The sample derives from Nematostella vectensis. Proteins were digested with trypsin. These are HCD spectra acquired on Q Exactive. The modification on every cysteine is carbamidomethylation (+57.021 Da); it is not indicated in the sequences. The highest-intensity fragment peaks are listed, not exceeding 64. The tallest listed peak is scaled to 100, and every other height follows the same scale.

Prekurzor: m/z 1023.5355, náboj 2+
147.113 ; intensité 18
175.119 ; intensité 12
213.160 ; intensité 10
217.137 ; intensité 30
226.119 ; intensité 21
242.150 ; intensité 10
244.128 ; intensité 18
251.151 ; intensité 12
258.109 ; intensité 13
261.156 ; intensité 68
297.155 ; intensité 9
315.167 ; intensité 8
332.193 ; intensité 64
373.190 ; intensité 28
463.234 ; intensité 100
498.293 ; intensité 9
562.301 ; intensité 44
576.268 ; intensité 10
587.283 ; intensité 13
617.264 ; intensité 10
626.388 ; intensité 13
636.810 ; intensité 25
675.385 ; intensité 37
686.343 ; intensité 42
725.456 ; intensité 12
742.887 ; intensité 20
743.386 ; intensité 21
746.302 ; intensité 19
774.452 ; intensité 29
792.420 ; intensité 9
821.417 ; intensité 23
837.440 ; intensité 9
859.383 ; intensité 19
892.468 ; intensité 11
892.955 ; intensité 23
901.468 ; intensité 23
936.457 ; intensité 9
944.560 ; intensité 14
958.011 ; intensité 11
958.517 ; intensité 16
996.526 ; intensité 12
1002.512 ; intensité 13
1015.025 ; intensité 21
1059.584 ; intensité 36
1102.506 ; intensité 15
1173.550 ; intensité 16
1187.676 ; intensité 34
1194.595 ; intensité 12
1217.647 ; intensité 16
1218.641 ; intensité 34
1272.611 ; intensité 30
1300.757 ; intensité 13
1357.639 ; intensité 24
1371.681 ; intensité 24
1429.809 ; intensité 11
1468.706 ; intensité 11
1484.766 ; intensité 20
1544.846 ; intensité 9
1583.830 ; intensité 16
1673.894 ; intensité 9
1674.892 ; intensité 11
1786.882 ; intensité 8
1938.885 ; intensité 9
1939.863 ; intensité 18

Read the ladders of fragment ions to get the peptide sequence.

The precursor ion at m/z 1023.5355 carries charge 2+, so its neutral mass is 2045.056 Da.

With water plus a proton (19.018) as the starting point, the y ladder from the C-terminus reads:
y1 147.113: +128.095 = K
y2 261.156: +114.043 = N
y3 332.193: +71.037 = A
y4 463.234: +131.041 = M
y5 562.301: +99.067 = V
y6 675.385: +113.084 = L/I
y7 774.452: +99.067 = V
y9 944.560: +170.108 = a gap, perhaps A + V, or G + L/I
y10 1059.584: +115.024 = D
y11 1187.676: +128.092 = K
y12 1300.757: +113.081 = L/I
y13 1429.809: +129.052 = E
y14 1544.846: +115.037 = D
MH+ exceeds the last y ion by 501.22, corresponding to a gap, not read here

b-ion series, N-terminus onward, starting at 1.007 (a proton):
b(n) 373.190: +372.183 = a gap, not read here
b(n) 617.264: +244.074 = a gap, perhaps D + E, or M(+15.99) + P
b(n) 746.302: +129.038 = E
b(n) 859.383: +113.081 = L/I
b(n) 1102.506: +243.123 = a gap, perhaps D + K, or R + S
b(n) 1173.550: +71.044 = A
b(n) 1272.611: +99.061 = V
b(n) 1371.681: +99.070 = V
b(n) 1484.766: +113.085 = L/I
b(n) 1583.830: +99.064 = V

Given the precursor mass, the b ion at 373.190 and the y ion at 1544.846 break bonds that are 129.03 apart: E

These singly charged ions give only part of the sequence: {372.183}EDELKDAVVLVMANK. L is written for L/I.

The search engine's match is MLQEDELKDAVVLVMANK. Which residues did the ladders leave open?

The gap of 372.183 is MLQ, calculated 372.183.
Whole peptide: calculated 2045.054 Da, measured 2045.056.

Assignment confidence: confident, 99%
Interpreted peaks: y1 147.113; int(VL) 213.160; a2 217.137; int(LQ) 242.150; y2-NH3 244.128; int(QE) 258.109; y2 261.156; y3-NH3 315.167; y3 332.193; b3 373.190; y4 463.234; y5 562.301; b5 617.264; b11(2+) 636.810; y6 675.385; b12(2+) 686.343; b13(2+) 742.887; b13(2+) isotope 743.386; b6 746.302; y7 774.452; b14(2+) 792.420; y15(2+) 837.440; b7 859.383; y16-H2O(2+) 892.468; y16-NH3(2+) 892.955; y16(2+) 901.468; y9 944.560; y17(2+) 958.011; y17(2+) isotope 958.517; prec-NH3(2+) 1015.025; y10 1059.584; b9 1102.506; b10 1173.550; y11 1187.676; b11 1272.611; y12 1300.757; b12 1371.681; y13 1429.809; b13 1484.766; y14 1544.846; b14 1583.830